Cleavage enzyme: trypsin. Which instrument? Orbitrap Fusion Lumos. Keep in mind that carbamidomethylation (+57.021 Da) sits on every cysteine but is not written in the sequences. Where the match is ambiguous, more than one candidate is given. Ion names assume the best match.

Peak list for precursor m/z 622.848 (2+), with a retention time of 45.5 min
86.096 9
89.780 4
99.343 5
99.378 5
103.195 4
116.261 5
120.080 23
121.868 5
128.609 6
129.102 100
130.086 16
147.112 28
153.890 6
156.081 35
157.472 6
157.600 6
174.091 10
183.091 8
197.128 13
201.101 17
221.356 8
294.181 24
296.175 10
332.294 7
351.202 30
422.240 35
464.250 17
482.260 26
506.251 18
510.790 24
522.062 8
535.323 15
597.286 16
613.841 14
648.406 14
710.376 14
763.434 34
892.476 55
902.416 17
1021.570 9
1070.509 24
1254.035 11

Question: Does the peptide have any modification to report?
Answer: Affirmative: cyclisation to pyroglutamate on the N-terminus.

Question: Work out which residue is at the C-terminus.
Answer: K = lysine.

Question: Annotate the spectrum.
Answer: y1-H2O+ (129.102), y8+ (892.476), y4+ (422.240), y7+ (763.434), y3+ (351.202), y1+ (147.112), b4+ (482.260), y2+ (294.181), y9++ (510.790), immonium F (120.080), b4-H2O+ (464.250), y1-NH3+ (130.086), b5+ (597.286), y5+ (535.323), parent-H2O++ (613.841), b6+ (710.376), y6+ (648.406), a2+ (197.128), immonium L/I (86.096)

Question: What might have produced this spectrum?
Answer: (pyro)-QLKEDILAGFK
Match confidence: 99%
Other candidates: none in contention

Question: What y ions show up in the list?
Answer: y1, y2, y3, y4, y5, y6, y7, y8 and y9.

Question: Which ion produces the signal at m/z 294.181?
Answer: The ion y2+ accounts for m/z 294.181: the last 2 residues (FK), charge 1+.